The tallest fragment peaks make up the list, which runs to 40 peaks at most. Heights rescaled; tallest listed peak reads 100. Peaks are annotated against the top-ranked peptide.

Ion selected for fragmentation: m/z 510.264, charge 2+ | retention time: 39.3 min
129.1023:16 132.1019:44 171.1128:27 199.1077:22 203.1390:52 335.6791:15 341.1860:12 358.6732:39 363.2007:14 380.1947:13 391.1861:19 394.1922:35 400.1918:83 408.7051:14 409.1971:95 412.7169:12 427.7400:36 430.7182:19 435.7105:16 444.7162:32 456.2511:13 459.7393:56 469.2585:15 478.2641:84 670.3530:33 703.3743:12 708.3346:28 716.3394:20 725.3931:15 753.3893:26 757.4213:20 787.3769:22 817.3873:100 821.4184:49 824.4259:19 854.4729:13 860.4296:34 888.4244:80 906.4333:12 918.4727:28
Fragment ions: 132.10 -> y1+ +L, 203.14 -> y2+ +A, 708.33 -> y6+, 821.42 -> y7+ +I, 918.47 -> y8+ +P, 459.74 -> y8++, 199.11 -> b2+ +TP, 670.35 -> b6+, 335.68 -> b6++, 817.39 -> b7+ +M[+15.9949], 409.20 -> b7++, 888.42 -> b8+ +A, 444.72 -> b8++, 757.42 -> y7-CH4SO+, 854.47 -> y8-CH4SO+, 427.74 -> y8-CH4SO++, 753.39 -> b7-CH4SO+, 400.19 -> b7-H2O++, 824.43 -> b8-CH4SO+, 435.71 -> b8-H2O++, 171.11 -> a2+, 860.43 -> a8+, 478.26 -> parent-CH4SO++, 716.34 -> int. PIRDSM[+15.9949]
Top hit: TPIRDSM[+15.9949]AL, 0.99
Molecular formula: C42H74N12O15S
Calculated monoisotopic mass: 1018.5117 Da
Share of listed intensity explained: 78%
Bond coverage: 6 of 8
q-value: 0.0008
From protein: L-serine dehydratase/L-threonine deaminase (SDS, P20132)
Protein's organism: Homo sapiens
Observed mass: 1018.513 Da

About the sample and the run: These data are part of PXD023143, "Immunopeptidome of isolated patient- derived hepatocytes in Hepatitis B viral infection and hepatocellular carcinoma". The biological material was derived from Homo sapiens. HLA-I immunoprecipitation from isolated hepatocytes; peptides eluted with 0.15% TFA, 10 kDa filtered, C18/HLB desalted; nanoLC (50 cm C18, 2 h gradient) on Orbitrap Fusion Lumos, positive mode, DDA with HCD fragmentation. Recorded for this sample: extract: HLA-I bound peptides (immunoprecipitation). Take into account that no protease digestion was applied to these peptides. Tandem mass spectra were obtained on Orbitrap Fusion Lumos by means of HCD fragmentation.